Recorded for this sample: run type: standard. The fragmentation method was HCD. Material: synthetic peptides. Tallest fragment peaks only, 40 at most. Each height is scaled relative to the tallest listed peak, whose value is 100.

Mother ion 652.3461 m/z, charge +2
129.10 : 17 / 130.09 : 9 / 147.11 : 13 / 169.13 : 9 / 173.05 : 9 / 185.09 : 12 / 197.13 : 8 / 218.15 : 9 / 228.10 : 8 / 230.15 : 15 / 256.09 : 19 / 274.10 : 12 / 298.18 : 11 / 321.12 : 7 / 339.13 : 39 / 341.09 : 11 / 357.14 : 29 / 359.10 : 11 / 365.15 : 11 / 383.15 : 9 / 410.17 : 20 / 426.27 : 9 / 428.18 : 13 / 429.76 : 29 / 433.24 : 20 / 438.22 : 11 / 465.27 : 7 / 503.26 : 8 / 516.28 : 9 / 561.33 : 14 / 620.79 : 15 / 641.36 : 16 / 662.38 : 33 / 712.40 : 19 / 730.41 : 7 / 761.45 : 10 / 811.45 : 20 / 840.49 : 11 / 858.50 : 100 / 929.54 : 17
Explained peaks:
147.11	y1 +K
218.15	y2 +A
433.24	y5 +SGA
561.33	y6 +K
662.38	y7 +T
761.45	y8 +V
858.50	y9 +P
429.76	y9++
929.54	y10 +A
465.27	y10++
173.05	b2 +DG
274.10	b3 +T
129.10	y1-H2O
130.09	y1-NH3
840.49	y9-H2O
256.09	b3-H2O
357.14	b4-H2O
428.18	b5-H2O
169.13	int. PV-CO
197.13	int. PV
230.15	int. TK
298.18	int. PVT
426.27	int. PVTK
First choice: DGTTAPVTKSGAAK
Est. probability: 99%
Modified residues: none | Elemental formula: C54H94N16O21 | Calculated mass: 1302.6779 Da | Cleavages seen: 10 of 13